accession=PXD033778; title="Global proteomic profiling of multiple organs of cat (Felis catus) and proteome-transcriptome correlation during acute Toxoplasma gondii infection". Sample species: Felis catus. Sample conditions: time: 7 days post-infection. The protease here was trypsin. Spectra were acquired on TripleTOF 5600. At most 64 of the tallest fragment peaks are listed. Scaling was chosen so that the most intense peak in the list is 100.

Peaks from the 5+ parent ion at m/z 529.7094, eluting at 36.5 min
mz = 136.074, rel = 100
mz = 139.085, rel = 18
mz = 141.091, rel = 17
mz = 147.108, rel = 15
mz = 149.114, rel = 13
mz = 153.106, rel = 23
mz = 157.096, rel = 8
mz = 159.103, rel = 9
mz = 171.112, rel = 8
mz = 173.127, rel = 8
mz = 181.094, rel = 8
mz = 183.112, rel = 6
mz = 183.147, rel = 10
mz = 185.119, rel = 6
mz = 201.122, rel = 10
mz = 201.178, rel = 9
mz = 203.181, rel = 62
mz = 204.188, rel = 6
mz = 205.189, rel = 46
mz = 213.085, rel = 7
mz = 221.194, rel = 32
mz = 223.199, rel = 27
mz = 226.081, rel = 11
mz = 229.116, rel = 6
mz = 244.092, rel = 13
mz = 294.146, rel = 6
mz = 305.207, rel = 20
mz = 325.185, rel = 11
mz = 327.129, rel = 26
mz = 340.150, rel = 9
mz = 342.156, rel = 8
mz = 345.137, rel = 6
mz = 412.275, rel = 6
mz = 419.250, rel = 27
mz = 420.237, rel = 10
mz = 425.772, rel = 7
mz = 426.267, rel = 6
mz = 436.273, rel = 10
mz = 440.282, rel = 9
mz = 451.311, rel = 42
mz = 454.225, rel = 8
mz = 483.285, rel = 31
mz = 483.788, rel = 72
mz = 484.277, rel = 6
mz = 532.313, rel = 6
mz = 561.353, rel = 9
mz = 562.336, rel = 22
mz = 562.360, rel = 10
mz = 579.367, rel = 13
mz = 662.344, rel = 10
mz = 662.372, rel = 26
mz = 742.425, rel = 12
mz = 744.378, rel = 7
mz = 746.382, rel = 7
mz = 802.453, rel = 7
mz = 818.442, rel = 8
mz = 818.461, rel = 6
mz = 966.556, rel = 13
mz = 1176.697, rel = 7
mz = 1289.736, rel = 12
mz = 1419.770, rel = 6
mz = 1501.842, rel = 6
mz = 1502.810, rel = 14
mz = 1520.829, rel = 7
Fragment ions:
451.311 → y(1)
579.367 → y(2)
742.425 → y(3)
419.250 → b(1)
483.788 → b(3)²⁺
532.313 → b(4)²⁺
1176.697 → b(5)
1419.770 → b(7)
1520.829 → b(8)
561.353 → y(2)-H2O
562.336 → y(2)-NH3
1502.810 → b(8)-H2O
345.137 → internal NET
454.225 → internal PLNE
136.074 → imm. Y
305.207 → cleaved tag
Interpretation: [iTRAQ8plex]-NK[iTRAQ8plex]DPLNETVVALYQK[iTRAQ8plex] (confidence 99%)
Mods: an iTRAQ 8-plex tag on the N-terminus, an iTRAQ 8-plex tag on K2 and an iTRAQ 8-plex tag on K15
Molecular formula: C98[13C]21H198N29[15N]3O34
Theoretical neutral mass: 2643.5364 Da
Mass error: -9.7 ppm
Intensity explained: 37%
Bonds covered: 9 of 14
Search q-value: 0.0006
Precursor neutral mass: 2643.511 Da
Order taken from the database: K2-D3, N6-E7, V9-L12